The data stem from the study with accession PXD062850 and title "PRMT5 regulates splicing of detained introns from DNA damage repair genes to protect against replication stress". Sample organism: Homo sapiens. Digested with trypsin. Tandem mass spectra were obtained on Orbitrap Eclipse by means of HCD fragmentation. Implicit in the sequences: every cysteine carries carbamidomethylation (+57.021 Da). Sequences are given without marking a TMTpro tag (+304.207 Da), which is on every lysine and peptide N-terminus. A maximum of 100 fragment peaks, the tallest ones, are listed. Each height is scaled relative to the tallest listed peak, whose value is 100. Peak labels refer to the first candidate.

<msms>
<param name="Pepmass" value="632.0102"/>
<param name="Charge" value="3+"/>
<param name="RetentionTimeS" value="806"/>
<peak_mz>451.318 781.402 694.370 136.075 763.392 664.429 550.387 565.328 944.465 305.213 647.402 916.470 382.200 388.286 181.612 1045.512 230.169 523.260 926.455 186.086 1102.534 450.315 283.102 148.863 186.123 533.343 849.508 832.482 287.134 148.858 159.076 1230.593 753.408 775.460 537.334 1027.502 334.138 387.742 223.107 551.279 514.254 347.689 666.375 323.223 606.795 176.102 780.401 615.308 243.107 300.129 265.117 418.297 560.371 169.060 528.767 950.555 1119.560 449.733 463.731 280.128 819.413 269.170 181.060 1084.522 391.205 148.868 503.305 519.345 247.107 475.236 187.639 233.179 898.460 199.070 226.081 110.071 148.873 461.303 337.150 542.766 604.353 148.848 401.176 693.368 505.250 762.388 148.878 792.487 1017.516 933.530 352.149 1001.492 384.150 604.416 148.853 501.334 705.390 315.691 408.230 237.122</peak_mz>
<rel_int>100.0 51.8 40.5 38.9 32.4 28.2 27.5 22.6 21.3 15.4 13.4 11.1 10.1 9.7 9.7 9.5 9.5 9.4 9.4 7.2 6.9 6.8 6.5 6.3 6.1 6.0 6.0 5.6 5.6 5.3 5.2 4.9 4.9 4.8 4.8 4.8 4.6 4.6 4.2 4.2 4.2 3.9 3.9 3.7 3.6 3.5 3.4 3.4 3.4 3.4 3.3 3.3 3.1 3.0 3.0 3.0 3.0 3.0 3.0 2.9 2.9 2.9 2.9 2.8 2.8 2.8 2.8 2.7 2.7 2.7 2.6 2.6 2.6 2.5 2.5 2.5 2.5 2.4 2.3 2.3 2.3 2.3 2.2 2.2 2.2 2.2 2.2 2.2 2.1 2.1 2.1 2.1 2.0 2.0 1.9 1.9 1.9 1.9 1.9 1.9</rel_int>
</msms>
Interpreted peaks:
| m/z | ion |
|---|---|
| 136.075 | immonium Y |
| 159.076 | int. TG |
| 186.086 | int. GQ |
| 237.122 | int. YT-CO |
| 243.107 | int. QN |
| 247.107 | int. YT-H2O |
| 265.117 | int. YT |
| 287.134 | int. TGQ |
| 300.129 | int. GQN |
| 305.213 | intact tag |
| 334.138 | int. SYT-H2O |
| 352.149 | int. SYT |
| 401.176 | int. TGQN |
| 451.318 | y1 |
| 537.334 | a2 |
| 550.387 | y2 |
| 565.328 | b2 |
| 647.402 | y3-NH3 |
| 664.429 | y3 |
| 666.375 | a3 |
| 694.370 | b3 |
| 753.408 | a4 |
| 763.392 | b4-H2O |
| 775.460 | y4-NH3 |
| 781.402 | b4 |
| 792.487 | y4 |
| 832.482 | y5-NH3 |
| 849.508 | y5 |
| 916.470 | a5 |
| 926.455 | b5-H2O |
| 933.530 | y6-NH3 |
| 944.465 | b5 |
| 950.555 | y6 |
| 1017.516 | a6 |
| 1027.502 | b6-H2O |
| 1045.512 | b6 |
| 1084.522 | b7-H2O |
| 1102.534 | b7 |
| 1230.593 | b8 |
Peptide call: PYESYTGQNVK, secure
PTMs: only the fixed ones | Molecular formula: C73[13C]14H134N16[15N]4O26 | Calculated mass: 1893.0129 Da | Mass error: -2.2 ppm | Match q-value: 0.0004 | Order not fixed by the main ion series: P1-Y2